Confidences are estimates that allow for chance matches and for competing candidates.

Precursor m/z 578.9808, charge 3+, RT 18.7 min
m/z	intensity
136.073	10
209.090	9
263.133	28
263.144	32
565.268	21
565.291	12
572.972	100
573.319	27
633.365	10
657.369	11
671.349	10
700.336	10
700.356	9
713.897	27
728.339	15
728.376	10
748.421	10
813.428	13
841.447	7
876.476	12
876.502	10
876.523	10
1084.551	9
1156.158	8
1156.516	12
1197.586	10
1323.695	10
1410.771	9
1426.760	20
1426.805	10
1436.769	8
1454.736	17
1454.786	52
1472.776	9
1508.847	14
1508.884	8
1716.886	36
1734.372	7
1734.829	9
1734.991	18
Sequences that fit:
- EPAERYIKDRTLPF, 90%
Molecular formula: C79H123N21O23
Monoisotopic mass: 1733.9101 Da
Precursor error: +6.0 ppm
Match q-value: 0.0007
Organism: Homo sapiens
Neutral mass: 1733.921 Da
Stretches of unproven order: E1-P2, A3-I7, R10-L12, P13-F14
Assignments:
136.073	10	imm(Y)
209.090	9	b2-H2O
263.133	28	n/a
263.144	32	y2
565.268	21	b5-H2O
565.291	12	n/a
572.972	100	parent-H2O^3+
573.319	27	parent-NH3^3+
633.365	10	y5
657.369	11	n/a
671.349	10	b11-H2O^2+
700.336	10	n/a
700.356	9	n/a
713.897	27	n/a
728.339	15	b6-H2O
728.376	10	b12-NH3^2+
748.421	10	y6
813.428	13	n/a
841.447	7	b7-H2O
876.476	12	n/a
876.502	10	y7
876.523	10	n/a
1084.551	9	b9-H2O
1156.158	8	n/a
1156.516	12	n/a
1197.586	10	n/a
1323.695	10	n/a
1410.771	9	n/a
1426.760	20	n/a
1426.805	10	n/a
1436.769	8	n/a
1454.736	17	n/a
1454.786	52	b12-H2O
1472.776	9	b12
1508.847	14	y12
1508.884	8	n/a
1716.886	36	n/a
1734.372	7	n/a
1734.829	9	n/a
1734.991	18	n/a

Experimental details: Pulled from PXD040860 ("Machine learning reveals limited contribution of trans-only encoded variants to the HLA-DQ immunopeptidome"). Biological source: Homo sapiens. Sample conditions: run type: fraction series; strain: IHW09063; material: HLA-homozygous B lymphoblastoid cells; medium: RPMI with 15% fetal bovine serum and sodium pyruvate; extract: HLA-DQ-bound peptides (SPVL3 antibody affinity eluate); fraction: RP-HPLC fraction 21. Was there a digestion step? No, the peptides were measured without protease treatment. The data come from TripleTOF 5600.